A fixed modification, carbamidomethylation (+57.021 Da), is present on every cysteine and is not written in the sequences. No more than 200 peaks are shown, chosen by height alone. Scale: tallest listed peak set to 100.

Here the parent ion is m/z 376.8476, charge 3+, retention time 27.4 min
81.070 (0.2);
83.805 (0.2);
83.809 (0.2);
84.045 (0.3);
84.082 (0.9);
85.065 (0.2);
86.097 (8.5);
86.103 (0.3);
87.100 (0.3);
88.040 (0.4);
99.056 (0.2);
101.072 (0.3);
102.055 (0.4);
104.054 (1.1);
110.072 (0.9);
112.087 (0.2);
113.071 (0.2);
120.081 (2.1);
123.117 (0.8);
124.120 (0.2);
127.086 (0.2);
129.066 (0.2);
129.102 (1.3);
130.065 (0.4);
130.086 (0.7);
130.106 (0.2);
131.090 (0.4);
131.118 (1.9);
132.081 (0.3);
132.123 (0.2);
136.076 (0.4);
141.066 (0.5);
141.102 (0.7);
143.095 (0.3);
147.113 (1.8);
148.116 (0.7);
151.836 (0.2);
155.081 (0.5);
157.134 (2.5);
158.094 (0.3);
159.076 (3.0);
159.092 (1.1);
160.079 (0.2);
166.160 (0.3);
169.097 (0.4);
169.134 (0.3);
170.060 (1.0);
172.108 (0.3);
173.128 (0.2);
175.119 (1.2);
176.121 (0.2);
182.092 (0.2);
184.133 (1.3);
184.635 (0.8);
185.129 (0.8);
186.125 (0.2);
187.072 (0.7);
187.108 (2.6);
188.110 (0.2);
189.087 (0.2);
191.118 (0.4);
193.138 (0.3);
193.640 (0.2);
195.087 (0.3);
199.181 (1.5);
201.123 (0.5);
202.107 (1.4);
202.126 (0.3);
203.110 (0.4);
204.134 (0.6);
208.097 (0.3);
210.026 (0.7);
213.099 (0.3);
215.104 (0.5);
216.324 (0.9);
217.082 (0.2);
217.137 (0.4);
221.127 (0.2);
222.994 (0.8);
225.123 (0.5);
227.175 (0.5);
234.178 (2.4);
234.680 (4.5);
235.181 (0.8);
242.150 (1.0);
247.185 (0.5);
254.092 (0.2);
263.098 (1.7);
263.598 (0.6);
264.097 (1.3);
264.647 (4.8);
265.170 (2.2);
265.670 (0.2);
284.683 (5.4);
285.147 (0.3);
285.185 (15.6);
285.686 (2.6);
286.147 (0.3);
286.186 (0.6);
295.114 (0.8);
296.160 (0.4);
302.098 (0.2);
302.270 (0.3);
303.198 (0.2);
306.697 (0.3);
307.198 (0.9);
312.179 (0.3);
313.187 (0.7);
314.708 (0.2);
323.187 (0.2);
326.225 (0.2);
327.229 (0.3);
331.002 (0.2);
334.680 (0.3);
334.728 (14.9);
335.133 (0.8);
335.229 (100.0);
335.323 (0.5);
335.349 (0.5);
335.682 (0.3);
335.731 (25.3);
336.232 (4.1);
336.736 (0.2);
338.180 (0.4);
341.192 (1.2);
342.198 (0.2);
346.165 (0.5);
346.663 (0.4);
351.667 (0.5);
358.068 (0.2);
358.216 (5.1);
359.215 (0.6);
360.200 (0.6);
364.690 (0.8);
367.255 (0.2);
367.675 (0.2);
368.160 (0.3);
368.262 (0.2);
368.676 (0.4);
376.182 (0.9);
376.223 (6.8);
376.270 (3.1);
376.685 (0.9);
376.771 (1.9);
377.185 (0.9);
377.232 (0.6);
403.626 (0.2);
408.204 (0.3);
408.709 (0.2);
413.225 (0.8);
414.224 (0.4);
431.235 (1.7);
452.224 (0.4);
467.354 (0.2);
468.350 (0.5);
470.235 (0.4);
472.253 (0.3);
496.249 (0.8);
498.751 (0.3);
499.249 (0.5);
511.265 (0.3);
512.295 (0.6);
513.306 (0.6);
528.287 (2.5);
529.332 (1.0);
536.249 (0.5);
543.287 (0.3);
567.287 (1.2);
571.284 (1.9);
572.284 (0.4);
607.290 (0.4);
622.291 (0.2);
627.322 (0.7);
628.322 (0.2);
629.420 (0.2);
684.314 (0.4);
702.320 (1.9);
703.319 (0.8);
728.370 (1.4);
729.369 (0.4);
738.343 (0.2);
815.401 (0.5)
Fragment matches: 159.08 [a2], 728.37 [y6], 175.12 [y1], 110.07 [imm. H], 413.23 [y3], 364.69 [y6(2+)], 627.32 [y5], 187.07 [b2], 512.30 [y4], 729.37 [y6 13C], 88.04 [a1], 312.18 [y2], 158.09 [y1-NH3], 498.75 [y9-NH3(2+)], 628.32 [y5 13C], 112.09 [imm. R-NH3], 160.08 [a2 13C], 302.10 [b3], 176.12 [y1 13C]
Possible sequences: {"DADVTDVTHR": 0.40}
Observed mass: 1127.521 Da

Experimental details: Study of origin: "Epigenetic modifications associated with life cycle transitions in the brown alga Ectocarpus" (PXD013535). Sample species: Ectocarpus siliculosus. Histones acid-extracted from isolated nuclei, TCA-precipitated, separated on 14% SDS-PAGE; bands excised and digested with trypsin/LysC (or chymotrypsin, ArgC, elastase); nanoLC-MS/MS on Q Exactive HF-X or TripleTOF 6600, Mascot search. Sample details: strain: Ec32; material: histones from isolated nuclei; extract: acid-extracted histones, SDS-PAGE gel band, protease digest. Proteins were proteolysed with trypsin. Acquired on Q Exactive HF-X with HCD.